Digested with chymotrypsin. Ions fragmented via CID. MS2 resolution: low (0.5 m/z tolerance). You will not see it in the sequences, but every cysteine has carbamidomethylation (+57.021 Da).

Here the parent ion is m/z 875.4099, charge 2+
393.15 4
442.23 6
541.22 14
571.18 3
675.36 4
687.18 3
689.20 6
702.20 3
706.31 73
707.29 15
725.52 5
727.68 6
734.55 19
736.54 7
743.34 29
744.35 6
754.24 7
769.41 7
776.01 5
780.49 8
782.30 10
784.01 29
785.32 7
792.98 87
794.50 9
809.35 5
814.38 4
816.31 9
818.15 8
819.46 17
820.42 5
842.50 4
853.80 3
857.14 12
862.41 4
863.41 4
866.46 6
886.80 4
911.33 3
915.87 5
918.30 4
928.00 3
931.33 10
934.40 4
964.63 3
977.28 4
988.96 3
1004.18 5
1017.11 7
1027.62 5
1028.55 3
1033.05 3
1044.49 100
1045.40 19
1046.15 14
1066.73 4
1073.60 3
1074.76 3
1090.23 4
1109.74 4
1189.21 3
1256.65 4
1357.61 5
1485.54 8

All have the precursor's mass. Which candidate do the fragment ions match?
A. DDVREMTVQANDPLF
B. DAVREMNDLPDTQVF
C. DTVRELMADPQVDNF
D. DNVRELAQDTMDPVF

Answer: B (DAVREMNDLPDTQVF). Matched fragment ions of the b and y series: 5 for A, 17 for B, 3 for C and 5 for D.

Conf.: 0.99
Labelled peaks:
y(3) 393.15
b(4) 442.23
b(5) 571.18
y(6)-NH3 689.20
b(6) 702.20
y(6) 706.31
y(6) iso1 707.29
b(13)^2 743.34
y(13)^2 782.30
b(14)-H2O^2 784.01
b(14)^2 792.98
b(7) 816.31
y(14)^2 818.15
y(7) 819.46
y(7) iso1 820.42
precursor-H2O^2 866.46
b(8) 931.33
y(8) 934.40
b(9) 1044.49
b(9) iso1 1045.40
b(11) 1256.65
b(12) 1357.61
b(13) 1485.54